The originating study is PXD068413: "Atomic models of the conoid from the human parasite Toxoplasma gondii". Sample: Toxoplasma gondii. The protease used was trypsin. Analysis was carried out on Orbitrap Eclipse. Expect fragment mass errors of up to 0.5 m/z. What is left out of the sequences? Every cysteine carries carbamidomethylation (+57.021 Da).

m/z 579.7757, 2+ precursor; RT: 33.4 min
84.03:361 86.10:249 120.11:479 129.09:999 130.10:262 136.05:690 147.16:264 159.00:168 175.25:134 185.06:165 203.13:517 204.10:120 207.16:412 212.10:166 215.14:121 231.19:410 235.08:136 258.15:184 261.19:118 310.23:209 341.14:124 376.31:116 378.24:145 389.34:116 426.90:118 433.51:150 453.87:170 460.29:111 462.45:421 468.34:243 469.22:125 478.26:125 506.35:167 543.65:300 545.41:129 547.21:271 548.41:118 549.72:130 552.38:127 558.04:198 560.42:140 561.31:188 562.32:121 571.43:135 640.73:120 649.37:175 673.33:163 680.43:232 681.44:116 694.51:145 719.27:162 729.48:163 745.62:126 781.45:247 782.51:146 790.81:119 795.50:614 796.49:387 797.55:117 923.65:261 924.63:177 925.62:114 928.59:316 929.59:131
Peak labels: 129.09 y_1-H2O, 203.13 a_2, 120.11 F immonium, 231.19 b_2, 928.59 y_8, 547.21 y_5, 147.16 y_1, 781.45 y_7, 782.51 y_7 M+1, 378.24 b_3, 694.51 y_6, 929.59 y_8 M+1, 261.19 y_2, 389.34 y_3, 460.29 y_4
Call: TEFSFSAQNK
P(correct): 0.99
Calculated monoisotopic mass: 1157.5353 Da
Share of listed intensity explained: 31%
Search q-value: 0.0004
Organism: Toxoplasma gondii